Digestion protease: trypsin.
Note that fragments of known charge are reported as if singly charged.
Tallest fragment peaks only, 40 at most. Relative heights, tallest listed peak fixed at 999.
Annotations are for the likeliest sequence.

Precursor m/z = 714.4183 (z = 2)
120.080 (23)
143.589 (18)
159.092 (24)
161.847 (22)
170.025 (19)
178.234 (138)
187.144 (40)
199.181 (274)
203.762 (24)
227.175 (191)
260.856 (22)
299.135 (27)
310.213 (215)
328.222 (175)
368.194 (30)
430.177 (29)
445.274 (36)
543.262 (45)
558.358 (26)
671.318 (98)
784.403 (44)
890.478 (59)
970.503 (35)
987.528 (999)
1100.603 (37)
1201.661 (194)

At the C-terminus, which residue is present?
Lysine, i.e. K.

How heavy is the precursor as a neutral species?
1426.822 Da, found by subtracting 1.00728 from the m/z and multiplying the difference by 2.

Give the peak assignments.
* 445.274 = y4
* 558.358 = y5 +L
* 890.478 = y8 +SNM
* 987.528 = y9 +P
* 1100.603 = y10 +L
* 1201.661 = y11 +T
* 227.175 = b2 +II
* 328.222 = b3 +T
* 970.503 = y9-NH3
* 310.213 = b3-H2O
* 199.181 = a2
* 299.135 = internal PSN
* 430.177 = internal PSNM
* 543.262 = internal PSNML
* 671.318 = internal PSNMLQ

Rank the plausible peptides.
#1 IITLPSNMLQLGK	very high

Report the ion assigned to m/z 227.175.
The signal at m/z 227.175 corresponds to b2, namely the first 2 residues (II), charge 1+.

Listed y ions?
y4, y5, y8, y9, y10 and y11.